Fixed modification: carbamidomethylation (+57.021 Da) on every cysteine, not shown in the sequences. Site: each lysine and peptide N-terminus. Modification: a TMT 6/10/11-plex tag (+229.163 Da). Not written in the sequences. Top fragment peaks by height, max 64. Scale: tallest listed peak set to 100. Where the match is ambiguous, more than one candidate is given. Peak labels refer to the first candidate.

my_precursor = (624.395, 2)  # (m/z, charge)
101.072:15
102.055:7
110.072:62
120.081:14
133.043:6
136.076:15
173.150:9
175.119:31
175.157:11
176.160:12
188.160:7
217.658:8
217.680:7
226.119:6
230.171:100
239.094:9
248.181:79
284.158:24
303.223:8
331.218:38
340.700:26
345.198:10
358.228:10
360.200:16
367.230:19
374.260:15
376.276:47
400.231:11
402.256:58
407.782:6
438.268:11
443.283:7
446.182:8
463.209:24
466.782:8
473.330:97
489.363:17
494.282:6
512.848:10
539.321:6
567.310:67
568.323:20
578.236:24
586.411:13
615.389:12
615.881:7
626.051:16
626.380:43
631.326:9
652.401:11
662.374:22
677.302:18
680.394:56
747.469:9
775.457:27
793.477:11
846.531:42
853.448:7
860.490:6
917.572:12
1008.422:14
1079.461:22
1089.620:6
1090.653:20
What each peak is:
m/z 376.28: y1
m/z 473.33: y2
m/z 586.41: y3
m/z 846.53: y5
m/z 917.57: y6
m/z 331.22: b1
m/z 402.26: b2
m/z 662.37: b4
m/z 775.46: b5
m/z 303.22: a1
m/z 374.26: a2
m/z 615.39: p-H2O++
m/z 615.88: p-NH3++
m/z 136.08: imm. Y
m/z 230.17: whole tag
Potential peptides:
1. TAPYLPK - 95%
Modified residues: only the fixed ones; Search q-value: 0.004; Residues whose order the peaks leave open: P3-Y4

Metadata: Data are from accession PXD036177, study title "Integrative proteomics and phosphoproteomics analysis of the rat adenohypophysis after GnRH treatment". The sample was taken from Rattus norvegicus. Peptides were produced with trypsin as the protease. Data were collected with HCD fragmentation on Q Exactive HF.